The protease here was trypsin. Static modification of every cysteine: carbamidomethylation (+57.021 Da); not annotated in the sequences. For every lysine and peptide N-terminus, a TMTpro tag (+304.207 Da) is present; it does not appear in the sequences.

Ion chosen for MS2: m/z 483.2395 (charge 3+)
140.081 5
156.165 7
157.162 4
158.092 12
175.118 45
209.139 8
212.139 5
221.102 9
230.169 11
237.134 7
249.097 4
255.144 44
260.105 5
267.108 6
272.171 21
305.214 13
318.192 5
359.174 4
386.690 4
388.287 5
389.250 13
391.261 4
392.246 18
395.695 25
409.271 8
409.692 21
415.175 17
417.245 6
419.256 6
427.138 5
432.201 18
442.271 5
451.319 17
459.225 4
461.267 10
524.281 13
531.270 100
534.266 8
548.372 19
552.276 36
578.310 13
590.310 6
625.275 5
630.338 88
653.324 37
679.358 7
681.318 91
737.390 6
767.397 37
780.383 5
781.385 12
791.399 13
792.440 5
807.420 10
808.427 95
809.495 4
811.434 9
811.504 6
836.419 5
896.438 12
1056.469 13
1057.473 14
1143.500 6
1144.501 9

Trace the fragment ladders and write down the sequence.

A precursor at m/z 483.2395 with charge 3+ means a neutral mass of 1446.697 Da.

y series from the C-terminal end, starting value H2O + H+ (19.018):
y1 175.118: +156.100 = R
y2 272.171: +97.053 = P
y3 432.201: +160.030 = C(+57.02)
y4 531.270: +99.069 = V
y5 630.338: +99.068 = V
y6 767.397: +137.059 = H
y7 896.438: +129.041 = E
y8 1056.469: +160.031 = C(+57.02)
Remainder from the last y ion to MH+: 391.23 = S with the terminal +304.21

Series: b; read from: N-terminus; start: a proton (1.007):
b1 392.246: +391.239 = S with the terminal +304.21
b2 552.276: +160.030 = C(+57.02)
b3 681.318: +129.042 = E

Answer: the peptide is SCEHVVCPR, with calculated mass 1446.703 Da.

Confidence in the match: 99%
Peak annotations: y4 = 531.270; b3 = 681.318; y5 = 630.338; y1 = 175.118; y2-NH3 = 255.144; y6 = 767.397; a3 = 653.324; b2 = 552.276; b4^2 = 409.692; y2 = 272.171; y3 = 432.201; b1 = 392.246; y3-NH3 = 415.175; y8 M+1 = 1057.473; whole tag = 305.214; y8 = 1056.469; a2 = 524.281; y1-NH3 = 158.092; y7 = 896.438; int HV-CO = 209.139; b2-H2O = 534.266; int HV = 237.134; int EH = 267.108; int VC = 260.105; int CEH = 427.138; b5^2 = 459.225; int EH-H2O = 249.097; int VVC = 359.174